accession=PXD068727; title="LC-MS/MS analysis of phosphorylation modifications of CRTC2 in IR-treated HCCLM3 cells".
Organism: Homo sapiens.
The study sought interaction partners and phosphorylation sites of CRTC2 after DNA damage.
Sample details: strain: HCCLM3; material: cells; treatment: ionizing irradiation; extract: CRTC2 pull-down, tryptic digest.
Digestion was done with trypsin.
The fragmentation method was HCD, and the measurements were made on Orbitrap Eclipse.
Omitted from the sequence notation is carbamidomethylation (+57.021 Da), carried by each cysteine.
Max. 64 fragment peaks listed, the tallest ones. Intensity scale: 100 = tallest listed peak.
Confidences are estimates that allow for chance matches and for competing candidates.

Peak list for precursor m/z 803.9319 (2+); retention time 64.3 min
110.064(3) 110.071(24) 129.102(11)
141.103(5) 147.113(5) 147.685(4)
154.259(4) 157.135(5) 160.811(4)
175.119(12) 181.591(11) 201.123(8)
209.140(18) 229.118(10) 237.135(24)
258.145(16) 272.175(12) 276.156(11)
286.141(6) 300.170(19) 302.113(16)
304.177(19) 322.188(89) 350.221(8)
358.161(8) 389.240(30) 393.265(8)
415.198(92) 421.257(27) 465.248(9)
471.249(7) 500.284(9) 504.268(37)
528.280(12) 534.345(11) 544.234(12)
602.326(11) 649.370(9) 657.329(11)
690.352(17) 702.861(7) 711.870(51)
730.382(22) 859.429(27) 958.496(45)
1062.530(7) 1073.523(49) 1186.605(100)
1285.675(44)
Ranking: {"AIHVLDVEQGQLER": "99%"}
Bonds covered: 9 of 13
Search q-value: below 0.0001
Protein match: WD repeat-containing protein 55 (WDR55, Q9H6Y2)
Protein positions: 107-120
Species: Homo sapiens
Annotation:
* 110.07 = imm H
* 157.14 = a2
* 175.12 = y1
* 201.12 = int(LD-CO)
* 209.14 = int(HV-CO)
* 229.12 = int(LD)
* 237.14 = int(HV)
* 304.18 = b3-H2O
* 322.19 = b3
* 350.22 = int(IHV)
* 421.26 = b4
* 465.25 = int(HVLD)
* 528.28 = y4-NH3
* 534.35 = b5
* 602.33 = y5
* 649.37 = b6
* 702.86 = y12-H2O++
* 711.87 = y12++
* 730.38 = y6
* 859.43 = y7
* 958.50 = y8
* 1073.52 = y9
* 1186.61 = y10
* 1285.68 = y11